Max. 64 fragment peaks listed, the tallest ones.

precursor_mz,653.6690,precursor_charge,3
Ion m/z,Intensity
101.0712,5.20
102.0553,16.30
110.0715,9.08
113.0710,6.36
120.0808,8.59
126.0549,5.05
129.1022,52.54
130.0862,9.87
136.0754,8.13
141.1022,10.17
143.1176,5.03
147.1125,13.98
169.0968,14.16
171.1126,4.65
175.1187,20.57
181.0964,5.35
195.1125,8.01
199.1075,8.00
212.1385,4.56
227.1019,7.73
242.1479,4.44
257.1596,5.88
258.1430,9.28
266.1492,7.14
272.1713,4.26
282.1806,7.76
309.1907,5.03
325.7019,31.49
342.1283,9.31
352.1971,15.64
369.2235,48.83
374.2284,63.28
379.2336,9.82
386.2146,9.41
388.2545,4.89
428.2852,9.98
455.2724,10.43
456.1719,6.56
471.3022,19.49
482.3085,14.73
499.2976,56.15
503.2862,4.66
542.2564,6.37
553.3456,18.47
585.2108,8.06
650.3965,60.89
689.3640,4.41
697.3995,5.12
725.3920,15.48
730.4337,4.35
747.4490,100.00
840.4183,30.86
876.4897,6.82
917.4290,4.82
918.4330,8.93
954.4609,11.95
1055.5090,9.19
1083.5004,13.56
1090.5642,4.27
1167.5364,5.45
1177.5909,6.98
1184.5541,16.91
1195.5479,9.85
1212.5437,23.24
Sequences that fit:
* RQTLPEDNEEPPALPPR [secure]
Chemical formula: C84H135N25O29 | Calculated monoisotopic mass: 1957.9858 Da | Intensity explained: 75% | Cleavages seen: 13 of 16 | Source protein: Hematopoietic lineage cell-specific protein (HCLS1, P14317) | Residues: 331-347 | Residues the ladder does not order: R1-T3, P5-E6
Peak assignments: [(101.07, "Imm-Q"), (102.06, "Imm-E"), (141.10, "internal-PA-CO"), (169.10, "internal-PA"), (175.12, "y1"), (195.11, "internal-PP"), (199.11, "internal-PE-CO"), (227.10, "internal-PE"), (266.15, "internal-PPA"), (272.17, "y2"), (282.18, "internal-PAL"), (325.70, "y6++"), (342.13, "internal-PED"), (352.20, "y3-NH3"), (369.22, "y3"), (374.23, "y7++"), (379.23, "internal-PPAL"), (386.21, "b3"), (456.17, "internal-PEDN"), (471.30, "a4"), (482.31, "y4"), (499.30, "b4"), (542.26, "b9++"), (553.35, "y5"), (585.21, "internal-PEDNE"), (650.40, "y6"), (697.40, "a6"), (725.39, "b6"), (747.45, "y7"), (840.42, "b7"), (876.49, "y8"), (954.46, "b8"), (1055.51, "a9"), (1083.50, "b9"), (1184.55, "a10"), (1212.54, "b10")]

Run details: Sampled organism(s): Homo sapiens. Recorded for this sample: material: peripheral blood mononuclear cells; treatment: untreated control; extract: cytoplasmic proteins; method: LC-MS/MS, Q Exactive. The technique used to fragment the peptides was HCD.